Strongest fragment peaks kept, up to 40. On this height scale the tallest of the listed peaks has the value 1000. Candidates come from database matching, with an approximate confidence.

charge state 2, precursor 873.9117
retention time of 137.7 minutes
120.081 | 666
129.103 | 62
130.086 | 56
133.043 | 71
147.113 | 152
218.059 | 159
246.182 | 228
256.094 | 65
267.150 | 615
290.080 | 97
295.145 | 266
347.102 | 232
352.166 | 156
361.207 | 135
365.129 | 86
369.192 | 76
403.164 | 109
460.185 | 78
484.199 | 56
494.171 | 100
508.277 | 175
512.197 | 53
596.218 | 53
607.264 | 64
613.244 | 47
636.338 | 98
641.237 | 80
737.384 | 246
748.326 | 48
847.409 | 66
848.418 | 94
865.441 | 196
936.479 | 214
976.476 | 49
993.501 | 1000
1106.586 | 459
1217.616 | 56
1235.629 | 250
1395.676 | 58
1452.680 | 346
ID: FFGC(+57.02)ELGAQTQFDVK (99%)
PTMs: carbamidomethylation on C4; Bonds covered: 13 of 14; Protein match: Eukaryotic translation initiation factor 5 (EIF5, Q5ZIE0); Protein positions: 56-70; Taxon: Gallus gallus; Precursor neutral mass: 1745.809 Da; Order taken from the database: none
Fragment matches: imm. F at 120.081, y1-H2O at 129.103, y1-NH3 at 130.086, imm. C(cam) at 133.043, y1 at 147.113, internal GC(+57.02) at 218.059, y2 at 246.182, a2 at 267.150, internal C(+57.02)E at 290.080, b2 at 295.145, internal GC(+57.02)E at 347.102, b3 at 352.166, y3 at 361.207, internal FGC(+57.02) at 365.129, internal C(+57.02)EL at 403.164, internal GC(+57.02)EL at 460.185, a4 at 484.199, internal FGC(+57.02)E at 494.171, y4 at 508.277, b4 at 512.197, a5 at 613.244, y5 at 636.338, b5 at 641.237, y6 at 737.384, y7-NH3 at 848.418, y7 at 865.441, y8 at 936.479, y9-NH3 at 976.476, y9 at 993.501, y10 at 1106.586, y11-H2O at 1217.616, y11 at 1235.629, y13 at 1452.680

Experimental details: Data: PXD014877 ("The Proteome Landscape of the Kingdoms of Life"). Sample details: organism: Gallus gallus; fraction: high-pH fraction 7. The digestion used trypsin. Acquired on Q Exactive with HCD.